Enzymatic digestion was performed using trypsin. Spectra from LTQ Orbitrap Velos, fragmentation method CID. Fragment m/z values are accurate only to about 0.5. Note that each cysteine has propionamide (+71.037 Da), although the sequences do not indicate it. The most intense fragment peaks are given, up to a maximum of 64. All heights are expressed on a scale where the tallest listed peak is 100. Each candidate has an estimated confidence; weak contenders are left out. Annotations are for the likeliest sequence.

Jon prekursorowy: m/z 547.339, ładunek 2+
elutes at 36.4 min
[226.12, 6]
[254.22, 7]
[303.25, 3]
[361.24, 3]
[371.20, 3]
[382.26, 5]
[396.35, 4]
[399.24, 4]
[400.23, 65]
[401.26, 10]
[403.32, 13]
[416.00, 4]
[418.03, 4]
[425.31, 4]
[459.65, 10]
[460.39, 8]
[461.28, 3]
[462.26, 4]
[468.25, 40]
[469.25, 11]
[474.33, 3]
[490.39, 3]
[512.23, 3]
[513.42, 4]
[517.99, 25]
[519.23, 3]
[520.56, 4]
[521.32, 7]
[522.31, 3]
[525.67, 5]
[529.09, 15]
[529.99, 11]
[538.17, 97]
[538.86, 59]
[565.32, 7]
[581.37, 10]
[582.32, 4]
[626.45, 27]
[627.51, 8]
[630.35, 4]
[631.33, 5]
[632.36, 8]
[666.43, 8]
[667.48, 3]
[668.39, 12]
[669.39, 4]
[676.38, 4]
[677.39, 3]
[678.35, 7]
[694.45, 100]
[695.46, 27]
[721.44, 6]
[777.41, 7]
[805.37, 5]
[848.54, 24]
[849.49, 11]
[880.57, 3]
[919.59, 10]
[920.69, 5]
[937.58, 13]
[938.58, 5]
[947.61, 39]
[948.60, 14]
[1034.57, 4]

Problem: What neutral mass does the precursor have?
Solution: 1092.663 Da = 2 × (m/z − 1.00728).

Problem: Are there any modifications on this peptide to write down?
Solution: No reportable modification.

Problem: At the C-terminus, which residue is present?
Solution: That is lysine (K).

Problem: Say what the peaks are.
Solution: 303.25 = y(3) +GVK, 400.23 = y(4) +P, 513.42 = y(5) +L, 626.45 = y(6) +I, 371.20 = y(7)^2 +D, 937.58 = y(9) +PV, 254.22 = b(2) +RP, 468.25 = b(4) +VD, 581.37 = b(5) +I, 694.45 = b(6) +L, 848.54 = b(8) +PG, 947.61 = b(9) +V, 382.26 = y(4)-H2O, 676.38 = b(6)-H2O, 226.12 = a(2), 666.43 = a(6), 919.59 = y(9)-H2O or a(9), 538.17 = precursor-H2O^2, 401.26 = y(4) isotope, 469.25 = b(4) isotope, 582.32 = b(5) isotope, 627.51 = y(6) isotope, 695.46 = b(6) isotope, 849.49 = b(8) isotope, 938.58 = y(9) isotope, 948.60 = b(9) isotope

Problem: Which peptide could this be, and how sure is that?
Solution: RPVDILPGVK
Confidence in the match: secure
Could also be: none in contention

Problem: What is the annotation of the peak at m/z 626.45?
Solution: What appears at m/z 626.45 is y(6), namely the last 6 residues (ILPGVK), charge 1+.